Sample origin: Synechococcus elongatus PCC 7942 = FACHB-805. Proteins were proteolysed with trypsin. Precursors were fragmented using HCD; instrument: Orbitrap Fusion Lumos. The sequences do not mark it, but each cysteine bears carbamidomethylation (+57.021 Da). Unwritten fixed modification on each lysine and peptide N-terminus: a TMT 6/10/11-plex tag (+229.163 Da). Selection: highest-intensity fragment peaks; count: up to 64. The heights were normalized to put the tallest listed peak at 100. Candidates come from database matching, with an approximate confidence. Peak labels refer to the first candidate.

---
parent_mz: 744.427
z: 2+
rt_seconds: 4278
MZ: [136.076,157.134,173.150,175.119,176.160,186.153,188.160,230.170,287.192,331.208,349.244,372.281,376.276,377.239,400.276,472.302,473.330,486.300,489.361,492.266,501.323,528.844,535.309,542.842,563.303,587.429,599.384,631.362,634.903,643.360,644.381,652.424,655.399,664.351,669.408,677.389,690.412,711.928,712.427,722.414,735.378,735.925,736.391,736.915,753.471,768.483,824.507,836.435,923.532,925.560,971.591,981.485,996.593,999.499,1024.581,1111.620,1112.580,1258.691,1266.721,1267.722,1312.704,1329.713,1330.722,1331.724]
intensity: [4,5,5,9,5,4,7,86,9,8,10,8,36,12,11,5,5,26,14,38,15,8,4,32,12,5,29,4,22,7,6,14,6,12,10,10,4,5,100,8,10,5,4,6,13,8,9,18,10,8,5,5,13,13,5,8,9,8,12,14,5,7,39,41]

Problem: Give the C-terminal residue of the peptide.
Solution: Lysine, K.

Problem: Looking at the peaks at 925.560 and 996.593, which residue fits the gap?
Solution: The distance between the peaks is 71.033, which fits the residue mass of alanine (A), 71.037.

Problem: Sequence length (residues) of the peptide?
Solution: Residues: 9.

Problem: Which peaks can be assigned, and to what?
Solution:
- 376.276: y1+ +K
- 489.361: y2+ +I
- 652.424: y3+ +Y
- 753.471: y4+ +T
- 824.507: y5+ +A
- 925.560: y6+ +T
- 996.593: y7+ +A
- 1111.620: y8+ +D
- 377.239: b1+ +F
- 492.266: b2+ +D
- 563.303: b3+ +A
- 664.351: b4+ +T
- 836.435: b6+ +AT
- 999.499: b7+ +Y
- 1112.580: b8+ +I
- 981.485: b7-H2O+
- 349.244: a1+
- 535.309: a3+
- 136.076: immonium Y
- 230.170: cleaved tag

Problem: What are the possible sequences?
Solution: FDATATYIK
Reliability: 0.99

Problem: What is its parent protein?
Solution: Deoxyribodipyrimidine photo-lyase (phr, P05327, Synechococcus sp.), residues 415 to 423; number of other genes with the same peptide: 1.